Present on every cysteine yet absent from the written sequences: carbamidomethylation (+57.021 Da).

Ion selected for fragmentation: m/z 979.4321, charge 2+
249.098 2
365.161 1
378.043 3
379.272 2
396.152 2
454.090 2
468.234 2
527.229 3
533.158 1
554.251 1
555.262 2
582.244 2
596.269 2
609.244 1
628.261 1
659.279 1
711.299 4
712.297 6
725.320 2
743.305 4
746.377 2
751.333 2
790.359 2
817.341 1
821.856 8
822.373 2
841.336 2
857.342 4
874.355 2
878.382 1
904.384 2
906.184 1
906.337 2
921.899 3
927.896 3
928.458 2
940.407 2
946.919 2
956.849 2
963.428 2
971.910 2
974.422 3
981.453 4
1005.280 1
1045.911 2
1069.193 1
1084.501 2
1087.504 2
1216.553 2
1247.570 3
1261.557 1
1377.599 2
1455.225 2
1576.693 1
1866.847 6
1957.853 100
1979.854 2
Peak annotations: y(4)+ 527.229 | y(7)+ 857.342 | y(9)+ 1084.501 | y(10)+ 1247.570 | y(13)++ 821.856 | b(5)+ 582.244 | b(6)+ 711.299 | b(7)+ 874.355 | b(10)+ 1216.553 | b(13)-H2O+ 1576.693 | a(5)+ 554.251 | p+ 1957.853
Call: DSLHEEYVKDNTYCGK
Confidence: 90%
Modifications: only the fixed ones
Elemental formula: C83H124N22O31S
From protein: Disintegrin and metalloproteinase domain-containing protein 1b (Adam1b, Q8R534)
Residues: 601-616
Measured neutral mass: 1956.850 Da

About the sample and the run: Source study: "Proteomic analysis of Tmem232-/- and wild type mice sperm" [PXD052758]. Biological source: Mus musculus. Conditions of this sample: material: sperm from caudal epididymis; time: 8 weeks old; multiplexed genotypes: Tmem232 knockout and wild type. Digestion was done with trypsin. MS/MS acquired on timsTOF Pro. These are deconvoluted peaks, so an ion of higher charge, the precursor included, can appear at its 1+ m/z.